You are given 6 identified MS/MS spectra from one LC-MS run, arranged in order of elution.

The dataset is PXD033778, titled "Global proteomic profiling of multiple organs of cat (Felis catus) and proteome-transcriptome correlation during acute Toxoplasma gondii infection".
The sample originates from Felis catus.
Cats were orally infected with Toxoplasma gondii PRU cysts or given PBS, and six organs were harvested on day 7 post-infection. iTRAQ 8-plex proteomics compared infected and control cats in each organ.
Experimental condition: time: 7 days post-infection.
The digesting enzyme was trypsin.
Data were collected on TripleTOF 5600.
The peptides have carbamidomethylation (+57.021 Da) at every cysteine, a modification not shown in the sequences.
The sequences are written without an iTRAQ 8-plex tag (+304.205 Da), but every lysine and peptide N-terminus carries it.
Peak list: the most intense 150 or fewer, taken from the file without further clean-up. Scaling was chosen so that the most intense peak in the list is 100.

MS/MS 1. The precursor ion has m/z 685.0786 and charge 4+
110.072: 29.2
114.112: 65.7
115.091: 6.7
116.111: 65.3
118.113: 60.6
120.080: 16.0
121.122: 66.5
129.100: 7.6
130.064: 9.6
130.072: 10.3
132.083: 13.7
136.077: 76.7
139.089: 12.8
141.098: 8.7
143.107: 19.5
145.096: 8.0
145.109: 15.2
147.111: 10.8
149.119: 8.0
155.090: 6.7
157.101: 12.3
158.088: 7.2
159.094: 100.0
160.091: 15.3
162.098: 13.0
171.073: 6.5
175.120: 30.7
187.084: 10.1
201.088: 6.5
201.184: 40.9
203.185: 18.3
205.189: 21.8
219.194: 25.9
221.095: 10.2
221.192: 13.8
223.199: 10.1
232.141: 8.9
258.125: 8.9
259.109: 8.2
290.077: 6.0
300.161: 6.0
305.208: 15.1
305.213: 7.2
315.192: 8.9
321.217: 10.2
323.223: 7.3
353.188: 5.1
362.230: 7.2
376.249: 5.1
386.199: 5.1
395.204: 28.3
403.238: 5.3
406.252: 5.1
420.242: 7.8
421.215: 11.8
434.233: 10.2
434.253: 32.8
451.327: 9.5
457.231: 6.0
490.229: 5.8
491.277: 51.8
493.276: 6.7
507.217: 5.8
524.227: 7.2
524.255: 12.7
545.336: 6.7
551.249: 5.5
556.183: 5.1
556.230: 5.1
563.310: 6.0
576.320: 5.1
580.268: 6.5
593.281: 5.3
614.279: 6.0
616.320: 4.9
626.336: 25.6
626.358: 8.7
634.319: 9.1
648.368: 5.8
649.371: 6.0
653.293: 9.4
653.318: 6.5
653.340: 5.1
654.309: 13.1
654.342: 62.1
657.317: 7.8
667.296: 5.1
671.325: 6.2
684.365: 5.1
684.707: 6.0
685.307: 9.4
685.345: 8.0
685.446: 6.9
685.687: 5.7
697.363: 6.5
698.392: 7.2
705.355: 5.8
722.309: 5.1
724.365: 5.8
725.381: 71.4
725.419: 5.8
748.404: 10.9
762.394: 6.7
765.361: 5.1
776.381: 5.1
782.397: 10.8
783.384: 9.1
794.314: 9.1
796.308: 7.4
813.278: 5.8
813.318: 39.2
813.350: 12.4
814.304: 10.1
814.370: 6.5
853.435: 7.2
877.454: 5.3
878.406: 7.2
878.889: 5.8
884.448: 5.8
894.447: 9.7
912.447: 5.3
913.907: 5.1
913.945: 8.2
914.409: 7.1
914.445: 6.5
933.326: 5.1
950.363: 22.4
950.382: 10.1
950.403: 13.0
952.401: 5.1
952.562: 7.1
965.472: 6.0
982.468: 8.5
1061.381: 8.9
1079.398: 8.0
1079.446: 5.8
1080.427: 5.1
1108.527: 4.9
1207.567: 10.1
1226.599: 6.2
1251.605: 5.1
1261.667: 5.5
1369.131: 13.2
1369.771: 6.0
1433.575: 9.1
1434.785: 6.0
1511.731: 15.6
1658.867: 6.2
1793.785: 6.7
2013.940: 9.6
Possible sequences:
1. EGYAWAEDKEHCEEYGR - 90%
Calculated monoisotopic mass: 2736.2700 Da
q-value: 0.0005
From protein: RNA-splicing ligase RtcB homolog (RTCB, A0ABI7ZBM5)
Location: 182-198
Order taken from the database: E7-D8
Fragment annotation: 110.072 (H immonium) | 114.112 (tag reporter) | 116.111 (tag reporter) | 118.113 (tag reporter) | 121.122 (tag reporter) | 136.077 (Y immonium) | 159.094 (W immonium) | 175.120 (y1) | 201.088 (internal-AE) | 221.095 (internal-GY) | 232.141 (y2) | 258.125 (internal-AW) | 305.213 (tag ion) | 395.204 (y3) | 434.253 (b1) | 491.277 (b2) | 507.217 (y4-NH3) | 524.255 (y4) | 556.183 (internal-EHCE) | 653.293 (y5) | 654.342 (b3) | 725.381 (b4) | 796.308 (y6-NH3) | 813.318 (y6) | 878.406 (y11++) | 894.447 (b10++) | 913.907 (y12++) | 914.409 (y12++ M+1) | 950.382 (y7) | 1511.731 (y9) | 1658.867 (b9)

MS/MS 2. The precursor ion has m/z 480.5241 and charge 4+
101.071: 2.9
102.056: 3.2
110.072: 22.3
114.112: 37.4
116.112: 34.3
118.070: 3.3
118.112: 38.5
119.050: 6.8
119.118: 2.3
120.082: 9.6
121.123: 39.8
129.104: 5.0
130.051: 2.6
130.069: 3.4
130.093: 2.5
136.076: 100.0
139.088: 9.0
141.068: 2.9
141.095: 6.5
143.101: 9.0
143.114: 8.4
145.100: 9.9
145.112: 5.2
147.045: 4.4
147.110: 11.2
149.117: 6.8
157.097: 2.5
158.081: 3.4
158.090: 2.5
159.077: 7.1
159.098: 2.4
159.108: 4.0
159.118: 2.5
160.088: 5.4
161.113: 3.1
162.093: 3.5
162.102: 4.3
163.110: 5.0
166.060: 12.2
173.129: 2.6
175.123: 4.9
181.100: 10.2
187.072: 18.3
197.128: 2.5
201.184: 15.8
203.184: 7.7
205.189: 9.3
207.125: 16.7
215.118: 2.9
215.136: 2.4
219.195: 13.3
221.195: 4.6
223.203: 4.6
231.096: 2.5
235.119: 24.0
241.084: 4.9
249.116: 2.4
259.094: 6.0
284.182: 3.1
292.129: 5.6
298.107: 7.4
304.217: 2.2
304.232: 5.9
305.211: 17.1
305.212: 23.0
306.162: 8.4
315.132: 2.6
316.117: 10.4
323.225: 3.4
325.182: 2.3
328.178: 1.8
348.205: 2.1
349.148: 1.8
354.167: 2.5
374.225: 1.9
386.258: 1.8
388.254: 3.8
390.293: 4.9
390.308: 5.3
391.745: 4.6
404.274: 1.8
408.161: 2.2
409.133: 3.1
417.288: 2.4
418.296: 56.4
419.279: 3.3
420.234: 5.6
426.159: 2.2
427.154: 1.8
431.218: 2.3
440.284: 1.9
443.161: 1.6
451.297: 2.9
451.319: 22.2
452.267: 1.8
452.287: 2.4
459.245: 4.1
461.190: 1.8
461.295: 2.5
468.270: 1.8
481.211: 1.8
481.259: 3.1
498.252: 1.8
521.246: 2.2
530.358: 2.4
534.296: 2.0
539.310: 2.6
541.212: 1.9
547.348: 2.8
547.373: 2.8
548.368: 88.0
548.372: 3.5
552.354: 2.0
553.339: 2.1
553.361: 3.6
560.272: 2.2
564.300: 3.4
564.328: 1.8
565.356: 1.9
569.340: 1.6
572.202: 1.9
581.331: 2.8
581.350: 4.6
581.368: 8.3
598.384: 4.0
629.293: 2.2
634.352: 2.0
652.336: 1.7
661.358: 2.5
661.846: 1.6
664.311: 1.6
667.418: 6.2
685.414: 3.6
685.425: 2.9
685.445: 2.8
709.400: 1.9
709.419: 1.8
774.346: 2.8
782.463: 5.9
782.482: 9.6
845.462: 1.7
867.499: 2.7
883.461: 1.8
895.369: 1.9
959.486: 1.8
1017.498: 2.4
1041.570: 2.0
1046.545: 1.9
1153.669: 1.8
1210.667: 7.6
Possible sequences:
1. IYQGEELPHPK - 99%
Calculated monoisotopic mass: 1918.0774 Da
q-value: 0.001
Order taken from the database: E5-L7
Fragment annotation: 101.071 (Q immonium) | 102.056 (E immonium) | 110.072 (H immonium) | 114.112 (tag reporter) | 116.112 (tag reporter) | 118.112 (tag reporter) | 119.118 (tag reporter) | 121.123 (tag reporter) | 136.076 (Y immonium) | 305.212 (tag ion) | 315.132 (internal-QGE) | 348.205 (internal-LPH) | 349.148 (internal-YQG) | 390.308 (a1) | 391.745 (y4++) | 418.296 (b1) | 451.319 (y1) | 530.358 (y2-H2O) | 548.372 (y2) | 553.361 (a2) | 581.368 (b2) | 661.358 (y9-NH3++) | 667.418 (y3-H2O) | 685.425 (y3) | 709.419 (b3) | 782.482 (y4) | 1153.669 (y7) | 1210.667 (y8)

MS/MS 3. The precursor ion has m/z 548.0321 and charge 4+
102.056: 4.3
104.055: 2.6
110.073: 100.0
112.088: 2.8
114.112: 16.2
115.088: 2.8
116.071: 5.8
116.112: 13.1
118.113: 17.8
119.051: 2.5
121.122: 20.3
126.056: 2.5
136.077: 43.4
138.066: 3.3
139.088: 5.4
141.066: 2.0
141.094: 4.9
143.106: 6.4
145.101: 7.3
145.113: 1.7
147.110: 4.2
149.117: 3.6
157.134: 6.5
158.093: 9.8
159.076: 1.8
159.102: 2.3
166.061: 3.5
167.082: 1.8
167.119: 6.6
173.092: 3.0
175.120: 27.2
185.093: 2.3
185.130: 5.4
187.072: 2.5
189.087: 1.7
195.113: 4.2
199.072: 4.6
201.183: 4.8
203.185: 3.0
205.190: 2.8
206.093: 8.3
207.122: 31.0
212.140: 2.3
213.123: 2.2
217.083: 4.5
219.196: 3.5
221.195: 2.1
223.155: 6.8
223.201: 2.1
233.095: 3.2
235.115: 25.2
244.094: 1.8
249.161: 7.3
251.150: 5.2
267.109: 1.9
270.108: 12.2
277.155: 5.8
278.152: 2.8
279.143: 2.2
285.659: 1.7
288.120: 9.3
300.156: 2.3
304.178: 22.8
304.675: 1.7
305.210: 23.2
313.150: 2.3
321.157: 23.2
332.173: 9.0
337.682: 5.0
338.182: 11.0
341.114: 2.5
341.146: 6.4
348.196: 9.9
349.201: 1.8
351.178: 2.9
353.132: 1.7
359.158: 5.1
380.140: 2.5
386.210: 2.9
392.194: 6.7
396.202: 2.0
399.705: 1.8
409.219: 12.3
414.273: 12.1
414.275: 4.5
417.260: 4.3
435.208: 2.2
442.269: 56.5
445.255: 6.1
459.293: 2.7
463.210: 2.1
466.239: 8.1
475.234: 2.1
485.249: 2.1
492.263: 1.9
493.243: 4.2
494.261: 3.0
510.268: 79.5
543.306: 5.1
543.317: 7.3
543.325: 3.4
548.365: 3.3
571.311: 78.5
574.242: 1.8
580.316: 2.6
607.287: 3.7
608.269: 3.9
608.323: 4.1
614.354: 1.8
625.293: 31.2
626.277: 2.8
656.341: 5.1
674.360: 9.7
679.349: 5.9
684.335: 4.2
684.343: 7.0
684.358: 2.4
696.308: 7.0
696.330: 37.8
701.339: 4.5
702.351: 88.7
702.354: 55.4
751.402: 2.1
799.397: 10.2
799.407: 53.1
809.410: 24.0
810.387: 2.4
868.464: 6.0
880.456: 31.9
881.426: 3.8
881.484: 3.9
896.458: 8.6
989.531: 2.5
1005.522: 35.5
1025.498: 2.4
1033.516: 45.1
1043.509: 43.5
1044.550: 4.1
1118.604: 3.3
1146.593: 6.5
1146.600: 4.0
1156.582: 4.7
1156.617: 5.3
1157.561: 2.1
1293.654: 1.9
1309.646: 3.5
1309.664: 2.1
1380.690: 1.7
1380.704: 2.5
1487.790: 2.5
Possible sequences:
1. HEMPPHIYAIADTAYR - 99%
Calculated monoisotopic mass: 2188.1042 Da
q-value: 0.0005
From protein: Myosin heavy chain 11 (MYH11, A0ABI7XLU1)
Location: 148-163
Order taken from the database: none
Fragment annotation: 102.056 (E immonium) | 104.055 (M immonium) | 110.073 (H immonium) | 112.088 (R-NH3 immonium) | 114.112 (tag reporter) | 116.112 (tag reporter) | 118.113 (tag reporter) | 121.122 (tag reporter) | 136.077 (Y immonium) | 157.134 (internal-AI-CO) | 158.093 (y1-NH3) | 159.076 (internal-AD-CO) | 167.119 (internal-PP-CO) | 173.092 (internal-TA) | 175.120 (y1) | 185.130 (internal-AI) | 187.072 (internal-AD) | 189.087 (internal-DT-CO) | 195.113 (internal-PP) | 199.072 (internal-DT-H2O) | 217.083 (internal-DT) | 223.155 (internal-HI-CO) | 251.150 (internal-HI) | 270.108 (internal-ADT-H2O) | 277.155 (b2-H2O++) | 288.120 (internal-ADT) | 300.156 (internal-IAD) | 305.210 (tag ion) | 313.150 (y5++) | 321.157 (y2-NH3) | 332.173 (internal-PPH) | 338.182 (y2) | 359.158 (internal-ADTA) | 392.194 (y3-NH3) | 396.202 (y7-H2O++) | 409.219 (y3) | 414.275 (a1) | 442.269 (b1) | 445.255 (internal-PPHI) | 463.210 (internal-MPPH) | 485.249 (internal-HIYA) | 492.263 (y4-H2O) | 493.243 (y4-NH3) | 510.268 (y4) | 543.317 (a2) | 571.311 (b2) | 607.287 (y5-H2O) | 608.269 (y5-NH3) | 625.293 (y5) | 674.360 (a3) | 684.343 (b3-H2O) | 696.330 (y6) | 702.354 (b3) | 799.407 (b4) | 809.410 (y7) | 868.464 (a5) | 880.456 (y8) | 896.458 (b5) | 1005.522 (a6) | 1025.498 (y9-H2O) | 1033.516 (b6) | 1043.509 (y9) | 1118.604 (a7) | 1146.600 (b7) | 1293.654 (y11) | 1309.664 (b8) | 1380.704 (b9)

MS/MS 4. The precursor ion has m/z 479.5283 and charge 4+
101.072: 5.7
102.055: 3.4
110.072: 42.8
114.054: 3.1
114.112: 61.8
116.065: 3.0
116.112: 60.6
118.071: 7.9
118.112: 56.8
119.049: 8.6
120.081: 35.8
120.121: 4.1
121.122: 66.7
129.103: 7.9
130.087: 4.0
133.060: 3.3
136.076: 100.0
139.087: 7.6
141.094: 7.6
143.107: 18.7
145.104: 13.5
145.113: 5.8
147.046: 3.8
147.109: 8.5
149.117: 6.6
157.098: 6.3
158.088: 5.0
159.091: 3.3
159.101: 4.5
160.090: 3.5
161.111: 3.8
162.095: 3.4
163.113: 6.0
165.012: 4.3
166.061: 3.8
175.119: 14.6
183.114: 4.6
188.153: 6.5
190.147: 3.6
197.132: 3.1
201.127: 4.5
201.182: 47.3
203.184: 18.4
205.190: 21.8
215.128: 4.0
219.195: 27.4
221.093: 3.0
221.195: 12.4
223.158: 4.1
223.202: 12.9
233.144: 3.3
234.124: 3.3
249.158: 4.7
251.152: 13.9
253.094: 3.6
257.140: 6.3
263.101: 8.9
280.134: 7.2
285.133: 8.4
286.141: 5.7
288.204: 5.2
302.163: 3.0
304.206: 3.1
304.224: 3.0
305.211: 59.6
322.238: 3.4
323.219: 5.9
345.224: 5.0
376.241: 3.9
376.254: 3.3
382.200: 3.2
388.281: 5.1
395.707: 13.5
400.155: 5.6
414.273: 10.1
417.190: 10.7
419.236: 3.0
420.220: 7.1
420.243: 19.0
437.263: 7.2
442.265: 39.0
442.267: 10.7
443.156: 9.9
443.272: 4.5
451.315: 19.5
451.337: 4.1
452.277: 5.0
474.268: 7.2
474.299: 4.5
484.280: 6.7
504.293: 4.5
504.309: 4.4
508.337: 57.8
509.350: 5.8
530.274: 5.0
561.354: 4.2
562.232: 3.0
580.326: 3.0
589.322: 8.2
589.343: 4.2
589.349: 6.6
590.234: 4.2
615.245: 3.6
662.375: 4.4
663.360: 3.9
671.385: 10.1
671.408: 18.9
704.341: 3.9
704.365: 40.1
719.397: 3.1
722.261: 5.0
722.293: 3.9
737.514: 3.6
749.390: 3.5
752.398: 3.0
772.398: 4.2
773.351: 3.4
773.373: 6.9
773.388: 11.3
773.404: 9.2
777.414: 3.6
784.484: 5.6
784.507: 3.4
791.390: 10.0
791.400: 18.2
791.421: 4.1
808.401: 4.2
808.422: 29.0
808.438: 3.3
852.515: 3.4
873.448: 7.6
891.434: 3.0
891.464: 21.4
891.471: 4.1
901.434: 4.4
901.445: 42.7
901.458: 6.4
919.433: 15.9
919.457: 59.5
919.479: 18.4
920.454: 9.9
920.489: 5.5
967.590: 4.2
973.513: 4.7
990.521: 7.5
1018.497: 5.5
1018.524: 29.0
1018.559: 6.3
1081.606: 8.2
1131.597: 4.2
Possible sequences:
1. HFDSQVIIYGK - 99%
Calculated monoisotopic mass: 1914.0825 Da
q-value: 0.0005
From protein: Phosphatidylinositol-3-phosphatase SAC1 (SACM1L, A0ABI8ALI2)
Location: 291-301
Order taken from the database: none
Fragment annotation: 101.072 (Q immonium) | 110.072 (H immonium) | 114.112 (tag reporter) | 116.112 (tag reporter) | 118.112 (tag reporter) | 120.121 (tag reporter) | 121.122 (tag reporter) | 136.076 (Y immonium) | 305.211 (tag ion) | 414.273 (a1) | 442.267 (b1) | 443.272 (b1 M+1) | 451.315 (y1) | 508.337 (y2) | 561.354 (a2) | 589.343 (b2) | 671.408 (y3) | 704.365 (b3) | 773.388 (b4-H2O) | 784.484 (y4) | 791.400 (b4) | 891.464 (a5) | 901.445 (b5-H2O) | 919.457 (b5) | 920.454 (b5 M+1) | 1018.524 (b6) | 1131.597 (b7)

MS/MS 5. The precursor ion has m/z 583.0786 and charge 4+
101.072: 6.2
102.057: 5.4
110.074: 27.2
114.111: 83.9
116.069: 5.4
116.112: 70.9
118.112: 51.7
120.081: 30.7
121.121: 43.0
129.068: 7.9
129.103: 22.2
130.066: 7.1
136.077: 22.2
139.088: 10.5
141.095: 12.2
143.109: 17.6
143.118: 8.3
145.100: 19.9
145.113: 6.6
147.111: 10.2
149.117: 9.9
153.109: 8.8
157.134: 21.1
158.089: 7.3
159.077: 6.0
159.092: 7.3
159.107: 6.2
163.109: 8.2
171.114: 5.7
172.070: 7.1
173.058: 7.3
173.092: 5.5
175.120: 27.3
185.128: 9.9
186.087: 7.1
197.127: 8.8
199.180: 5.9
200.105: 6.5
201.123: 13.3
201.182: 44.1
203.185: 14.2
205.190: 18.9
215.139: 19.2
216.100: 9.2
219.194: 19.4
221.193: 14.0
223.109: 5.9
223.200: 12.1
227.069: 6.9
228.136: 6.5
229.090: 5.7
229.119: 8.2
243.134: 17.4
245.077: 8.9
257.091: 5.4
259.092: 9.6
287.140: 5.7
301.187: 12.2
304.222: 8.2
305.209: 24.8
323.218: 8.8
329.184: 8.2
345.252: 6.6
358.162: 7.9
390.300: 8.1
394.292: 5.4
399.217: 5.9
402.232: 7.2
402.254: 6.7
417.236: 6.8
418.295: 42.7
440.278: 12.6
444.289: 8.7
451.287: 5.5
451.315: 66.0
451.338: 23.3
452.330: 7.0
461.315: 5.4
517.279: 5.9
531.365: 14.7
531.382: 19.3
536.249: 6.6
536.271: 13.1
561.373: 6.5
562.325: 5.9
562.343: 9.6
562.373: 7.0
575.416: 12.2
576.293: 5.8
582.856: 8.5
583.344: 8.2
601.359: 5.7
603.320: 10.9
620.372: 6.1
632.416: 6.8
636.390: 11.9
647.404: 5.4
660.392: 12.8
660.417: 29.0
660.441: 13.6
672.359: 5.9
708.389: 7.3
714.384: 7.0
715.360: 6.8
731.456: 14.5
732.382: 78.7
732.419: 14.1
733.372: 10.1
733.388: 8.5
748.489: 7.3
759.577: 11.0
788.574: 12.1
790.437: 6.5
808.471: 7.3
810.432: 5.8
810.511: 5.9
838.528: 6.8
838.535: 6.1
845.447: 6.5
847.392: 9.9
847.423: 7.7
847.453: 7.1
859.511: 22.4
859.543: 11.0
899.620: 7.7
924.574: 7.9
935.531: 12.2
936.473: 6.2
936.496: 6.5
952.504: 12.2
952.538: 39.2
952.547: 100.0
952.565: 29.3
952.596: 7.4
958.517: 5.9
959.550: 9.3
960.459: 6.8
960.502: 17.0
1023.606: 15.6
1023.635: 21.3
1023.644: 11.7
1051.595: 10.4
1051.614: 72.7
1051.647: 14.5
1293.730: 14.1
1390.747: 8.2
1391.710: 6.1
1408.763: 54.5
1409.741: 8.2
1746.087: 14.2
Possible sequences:
1. RYTLNVLEDLGDGQK - 90%
Calculated monoisotopic mass: 2328.2899 Da
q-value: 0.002
From protein: Plastin-3 (PLS3, A0ABI7VY50)
Location: 513-527
Order taken from the database: Y2-N5, L7-E8, L10-D12, G13-Q14
Fragment annotation: 114.111 (tag reporter) | 116.112 (tag reporter) | 118.112 (tag reporter) | 121.121 (tag reporter) | 136.077 (Y immonium) | 305.209 (tag ion) | 451.315 (y1) | 461.315 (b1) | 562.343 (y2-NH3) | 636.390 (y3) | 708.389 (b3-NH3) | 790.437 (y5-H2O) | 847.453 (b12++) | 935.531 (b5-NH3) | 952.547 (b5) | 1051.614 (b6) | 1293.730 (b8) | 1390.747 (b9-H2O) | 1408.763 (b9)

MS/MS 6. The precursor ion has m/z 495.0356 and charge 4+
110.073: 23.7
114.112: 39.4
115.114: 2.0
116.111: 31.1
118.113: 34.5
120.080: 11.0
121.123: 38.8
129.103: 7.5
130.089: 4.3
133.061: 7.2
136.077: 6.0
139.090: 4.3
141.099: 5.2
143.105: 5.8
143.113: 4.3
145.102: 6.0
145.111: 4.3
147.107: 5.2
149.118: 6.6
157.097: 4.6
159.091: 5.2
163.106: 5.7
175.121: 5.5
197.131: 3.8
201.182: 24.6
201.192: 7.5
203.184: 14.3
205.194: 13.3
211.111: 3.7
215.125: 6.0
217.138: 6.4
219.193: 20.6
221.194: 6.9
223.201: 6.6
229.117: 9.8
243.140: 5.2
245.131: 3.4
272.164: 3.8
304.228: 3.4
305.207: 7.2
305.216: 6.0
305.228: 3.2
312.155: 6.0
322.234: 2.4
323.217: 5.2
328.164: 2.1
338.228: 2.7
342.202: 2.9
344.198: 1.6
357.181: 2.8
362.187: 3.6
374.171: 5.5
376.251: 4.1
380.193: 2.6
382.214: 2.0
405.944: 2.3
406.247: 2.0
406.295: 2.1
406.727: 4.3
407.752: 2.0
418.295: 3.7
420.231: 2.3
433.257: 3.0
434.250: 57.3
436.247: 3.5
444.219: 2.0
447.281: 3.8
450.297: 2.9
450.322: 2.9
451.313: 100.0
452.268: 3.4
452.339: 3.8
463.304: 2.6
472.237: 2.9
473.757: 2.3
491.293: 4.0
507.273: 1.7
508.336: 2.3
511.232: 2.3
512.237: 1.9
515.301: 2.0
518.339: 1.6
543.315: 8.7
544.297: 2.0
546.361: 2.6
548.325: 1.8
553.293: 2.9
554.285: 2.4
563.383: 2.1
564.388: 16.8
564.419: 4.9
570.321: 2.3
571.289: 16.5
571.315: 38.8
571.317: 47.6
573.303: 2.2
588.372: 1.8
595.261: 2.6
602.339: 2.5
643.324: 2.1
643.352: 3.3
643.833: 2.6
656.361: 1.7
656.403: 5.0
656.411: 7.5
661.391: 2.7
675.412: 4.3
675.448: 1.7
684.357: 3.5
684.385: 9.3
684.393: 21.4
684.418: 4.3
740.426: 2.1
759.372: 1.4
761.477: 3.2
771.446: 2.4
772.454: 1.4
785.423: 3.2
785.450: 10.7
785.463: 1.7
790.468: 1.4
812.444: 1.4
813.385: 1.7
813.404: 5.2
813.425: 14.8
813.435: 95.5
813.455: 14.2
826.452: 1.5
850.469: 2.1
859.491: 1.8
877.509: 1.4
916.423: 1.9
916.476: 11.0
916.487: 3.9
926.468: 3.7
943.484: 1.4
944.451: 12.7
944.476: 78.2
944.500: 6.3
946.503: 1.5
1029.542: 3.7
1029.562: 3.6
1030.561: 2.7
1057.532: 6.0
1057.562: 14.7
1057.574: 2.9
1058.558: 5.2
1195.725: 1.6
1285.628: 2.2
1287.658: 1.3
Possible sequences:
1. EHLEMLIDQLK - 99%
Calculated monoisotopic mass: 1976.1226 Da
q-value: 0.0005
From protein: GRIP domain-containing protein (GCC2, A0ABI7VZH0)
Location: 1383-1393
Order taken from the database: I7-D8
Fragment annotation: 110.073 (H immonium) | 114.112 (tag reporter) | 115.114 (tag reporter) | 116.111 (tag reporter) | 118.113 (tag reporter) | 121.123 (tag reporter) | 229.117 (internal-ID) | 245.131 (internal-ML) | 342.202 (internal-LID) | 374.171 (internal-LEM) | 380.193 (internal-HLE) | 434.250 (b1) | 451.313 (y1) | 452.268 (y5-NH3++) | 511.232 (internal-HLEM) | 515.301 (y10+++) | 543.315 (a2) | 553.293 (b2-H2O) | 564.388 (y2) | 571.315 (b2) | 643.352 (b8++) | 656.403 (a3) | 684.393 (b3) | 790.468 (y4-NH3) | 813.435 (b4) | 916.476 (a5) | 926.468 (b5-H2O) | 944.476 (b5) | 1029.562 (a6) | 1030.561 (a6 M+1) | 1057.562 (b6) | 1058.558 (b6 M+1)